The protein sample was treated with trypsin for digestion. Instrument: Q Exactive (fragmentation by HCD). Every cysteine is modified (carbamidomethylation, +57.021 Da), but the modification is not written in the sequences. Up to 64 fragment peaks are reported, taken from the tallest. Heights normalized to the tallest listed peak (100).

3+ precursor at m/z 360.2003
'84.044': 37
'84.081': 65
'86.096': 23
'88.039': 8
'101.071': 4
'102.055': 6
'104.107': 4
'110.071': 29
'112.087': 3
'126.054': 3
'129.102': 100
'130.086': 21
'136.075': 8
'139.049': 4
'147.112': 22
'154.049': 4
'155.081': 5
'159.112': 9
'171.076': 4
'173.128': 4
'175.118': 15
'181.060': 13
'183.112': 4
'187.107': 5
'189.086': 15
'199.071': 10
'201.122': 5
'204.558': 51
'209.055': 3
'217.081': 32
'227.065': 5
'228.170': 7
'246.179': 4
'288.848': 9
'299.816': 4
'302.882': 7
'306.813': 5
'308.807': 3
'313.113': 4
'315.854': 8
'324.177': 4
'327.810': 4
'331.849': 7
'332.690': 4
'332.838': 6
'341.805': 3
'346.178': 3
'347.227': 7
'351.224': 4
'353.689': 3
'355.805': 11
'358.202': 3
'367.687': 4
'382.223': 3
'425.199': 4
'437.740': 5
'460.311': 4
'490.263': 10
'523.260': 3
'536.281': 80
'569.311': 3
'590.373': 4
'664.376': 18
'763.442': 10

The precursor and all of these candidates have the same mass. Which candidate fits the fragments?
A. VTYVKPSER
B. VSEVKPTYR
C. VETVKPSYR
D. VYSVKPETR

The answer is B.

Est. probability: 99%
Assignments:
y1 175.12
y4 536.28
y5 664.38
y5^2 332.69
y6 763.44
y6^2 382.22
y8^2 490.26
b2 187.11
y5-17^2 324.18
y7-18^2 437.74
a2 159.11
Imm-E-18 84.04
Imm-K-17 84.08
Imm-E 102.06
Imm-R-17 112.09
Imm-Y 136.08